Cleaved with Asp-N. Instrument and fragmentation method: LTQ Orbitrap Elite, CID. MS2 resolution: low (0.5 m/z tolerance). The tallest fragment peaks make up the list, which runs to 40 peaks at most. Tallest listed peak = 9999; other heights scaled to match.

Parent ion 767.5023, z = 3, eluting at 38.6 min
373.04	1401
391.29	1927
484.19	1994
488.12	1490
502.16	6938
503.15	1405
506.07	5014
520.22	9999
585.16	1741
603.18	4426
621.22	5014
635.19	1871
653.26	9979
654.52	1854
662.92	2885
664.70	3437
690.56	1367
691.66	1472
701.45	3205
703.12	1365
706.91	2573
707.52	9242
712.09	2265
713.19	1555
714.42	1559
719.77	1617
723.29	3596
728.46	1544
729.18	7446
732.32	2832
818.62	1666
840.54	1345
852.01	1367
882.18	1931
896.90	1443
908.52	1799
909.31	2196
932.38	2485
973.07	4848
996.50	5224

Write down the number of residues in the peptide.
19 amino acid residues.

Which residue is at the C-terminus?
Tyrosine, i.e. Y.

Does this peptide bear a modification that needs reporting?
No.

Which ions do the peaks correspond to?
852.01 y14(2+), 908.52 y15(2+) +L, 973.07 y16(2+) +K, 691.66 y17(3+) +K, 729.18 y18(3+) +L, 840.54 b7, 662.92 b11(2+), 712.09 b12(2+) +V, 896.90 b15(2+) +KKL, 932.38 b16(2+) +A, 996.50 b17(2+) +K, 664.70 b17(3+), 707.52 b18(3+) +K, 703.12 b12-H2O(2+)

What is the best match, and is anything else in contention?
DLKKLNKNKKLVKKLAKKY (confidence 0.99)